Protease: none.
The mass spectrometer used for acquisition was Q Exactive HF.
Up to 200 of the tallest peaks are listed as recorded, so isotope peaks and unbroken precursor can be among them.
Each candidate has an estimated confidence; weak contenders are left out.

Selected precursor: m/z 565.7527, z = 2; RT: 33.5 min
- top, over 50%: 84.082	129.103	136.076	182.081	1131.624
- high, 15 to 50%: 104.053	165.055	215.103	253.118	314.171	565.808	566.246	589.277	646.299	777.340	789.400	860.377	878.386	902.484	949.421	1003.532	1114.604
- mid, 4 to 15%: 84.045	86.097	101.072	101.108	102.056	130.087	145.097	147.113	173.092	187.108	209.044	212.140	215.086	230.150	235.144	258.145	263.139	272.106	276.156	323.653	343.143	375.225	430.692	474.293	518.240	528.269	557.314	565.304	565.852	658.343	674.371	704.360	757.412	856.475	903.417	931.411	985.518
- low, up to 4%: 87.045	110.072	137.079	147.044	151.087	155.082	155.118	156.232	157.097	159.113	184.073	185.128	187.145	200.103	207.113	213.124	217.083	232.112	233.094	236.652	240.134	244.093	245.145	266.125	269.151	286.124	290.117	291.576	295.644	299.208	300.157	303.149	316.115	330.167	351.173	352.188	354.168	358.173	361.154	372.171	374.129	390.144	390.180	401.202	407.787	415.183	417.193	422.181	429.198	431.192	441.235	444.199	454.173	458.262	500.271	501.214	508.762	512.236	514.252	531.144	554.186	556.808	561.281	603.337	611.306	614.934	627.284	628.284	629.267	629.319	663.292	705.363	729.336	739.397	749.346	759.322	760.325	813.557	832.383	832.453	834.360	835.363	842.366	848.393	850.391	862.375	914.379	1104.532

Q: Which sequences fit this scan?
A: KCASQAGMTAY
Est. probability: 0.99

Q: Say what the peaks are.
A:
mz,ion
182.08,y1
253.12,y2
354.17,y3
232.11,b2
303.15,b3
390.18,b4
518.24,b5
589.28,b6
646.30,b7
323.65,b7(2+)
777.34,b8
878.39,b9
949.42,b10
215.09,b2-17
286.12,b3-17
372.17,b4-18
501.21,b5-17
628.28,b7-18
629.27,b7-17
759.32,b8-18
860.38,b9-18
430.69,b9-18(2+)
931.41,b10-18
101.11,a1
561.28,a6
749.35,a8
850.39,a9
272.11,int GMT-18
290.12,int GMT
358.17,int ASQA
361.15,int AGMT
390.14,int CASQ
84.05,imm Q-17
84.08,imm K-17
101.07,imm Q
104.05,imm M
136.08,imm Y
137.08,imm Y isotope
431.19,b9-18(2+) isotope
760.33,b8-18 isotope
Probably co-isolated: KTLDAEVVEK [z=2] - y1 147.11, b2 230.15, y2 276.16, y3 375.23, b4 458.26, y4 474.29, y5 603.34, b6 658.34, y6 674.37, b7 757.41, y7 789.40, b8 856.48, y8 902.48, b9 985.52, y9 1003.53